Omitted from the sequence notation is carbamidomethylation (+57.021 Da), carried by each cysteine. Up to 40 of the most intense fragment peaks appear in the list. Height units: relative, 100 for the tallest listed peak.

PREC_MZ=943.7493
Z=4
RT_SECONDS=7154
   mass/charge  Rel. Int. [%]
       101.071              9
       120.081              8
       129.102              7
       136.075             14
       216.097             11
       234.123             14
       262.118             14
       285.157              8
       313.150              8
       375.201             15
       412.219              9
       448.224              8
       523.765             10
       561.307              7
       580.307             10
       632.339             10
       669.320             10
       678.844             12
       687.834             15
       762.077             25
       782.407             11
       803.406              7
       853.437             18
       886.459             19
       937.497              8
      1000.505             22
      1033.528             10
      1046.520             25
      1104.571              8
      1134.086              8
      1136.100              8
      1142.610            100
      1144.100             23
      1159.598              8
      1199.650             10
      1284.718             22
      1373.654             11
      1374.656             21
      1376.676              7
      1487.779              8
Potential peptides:
#1 NFLAGSKDNVISQIPSQVQELAFPGSAKDIENLIK as its M+1 isotope: low
#2 NFLAGSKDNVISQIPSQVQ[+0.9840]ELAFPGSAKDIENLIK: very low
Measured neutral mass: 3770.968 Da (M+1 peak)
Peak labels for the leading candidate: 101.07 = imm. Q, 120.08 = imm. F, 129.10 = y1-H2O, 216.10 = int(SQ), 234.12 = a2, 262.12 = b2, 313.15 = int(PSQ), 375.20 = b3, 412.22 = int(PSQV), 523.77 = b10^2, 580.31 = b11^2, 669.32 = int(PSQVQE), 678.84 = b13-H2O^2, 762.08 = y21^3, 1046.52 = b10, 1134.09 = y21-NH3^2, 1142.61 = y21^2, 1159.60 = b11, 1284.72 = y12, 1487.78 = b14

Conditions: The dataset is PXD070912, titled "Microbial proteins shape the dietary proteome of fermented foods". Sample conditions: material: tempeh; extract: SDS lysate, S-Trap tryptic peptides. Digestion of the proteins employed trypsin. Instrument: Orbitrap Exploris 480; fragmentation: HCD.